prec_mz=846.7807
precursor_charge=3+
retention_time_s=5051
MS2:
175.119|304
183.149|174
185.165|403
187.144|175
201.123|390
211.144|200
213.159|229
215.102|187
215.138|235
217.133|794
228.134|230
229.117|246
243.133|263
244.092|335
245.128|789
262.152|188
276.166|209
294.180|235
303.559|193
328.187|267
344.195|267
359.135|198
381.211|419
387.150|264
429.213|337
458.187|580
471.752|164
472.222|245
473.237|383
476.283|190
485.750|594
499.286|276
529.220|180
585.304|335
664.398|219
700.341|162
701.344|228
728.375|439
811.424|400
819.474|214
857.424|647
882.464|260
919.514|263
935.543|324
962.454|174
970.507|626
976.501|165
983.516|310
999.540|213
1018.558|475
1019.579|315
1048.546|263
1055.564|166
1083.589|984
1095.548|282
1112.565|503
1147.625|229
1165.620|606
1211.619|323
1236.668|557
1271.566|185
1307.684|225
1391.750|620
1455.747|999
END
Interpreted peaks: {"294.180": "y2+", "381.211": "y3+", "664.398": "y6+", "811.424": "y7+", "882.464": "y8+", "983.516": "y9+", "1112.565": "y10+", "1211.619": "y11+", "1455.747": "y13+", "728.375": "y13++", "499.286": "b4+", "857.424": "b7+", "429.213": "b7++", "970.507": "b8+", "485.750": "b8++", "1083.589": "b9+", "476.283": "y4-H2O+", "919.514": "y9-CH4SO+", "1095.548": "y10-NH3+", "1147.625": "y11-CH4SO+", "1391.750": "y13-CH4SO+", "1019.579": "b9-CH4SO+", "344.195": "int PFV", "359.135": "int PM(ox)N", "472.222": "int PM(ox)NL", "473.237": "int PFVE", "585.304": "int PM(ox)NLI"}
Assignment: KLEQPM(ox)NLIPFVETAM(ox)GLLSFK, probability 0.99
PTMs: oxidation on M6 and oxidation on M16
Mass error: -2.8 ppm
Bonds covered: 12 of 21
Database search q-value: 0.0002
Observed mass: 2537.320 Da
Residues the ladder does not order: K1-Q4, P5-N7, P10-F11, G17-L19, F21-K22

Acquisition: The sample comes from Bos taurus. Experimental condition: strain: German Holstein; material: kidney cortex and medulla; medium: total mixed ration, 15% crude protein. The peptides result from digestion with trypsin. MS used: Q Exactive HF.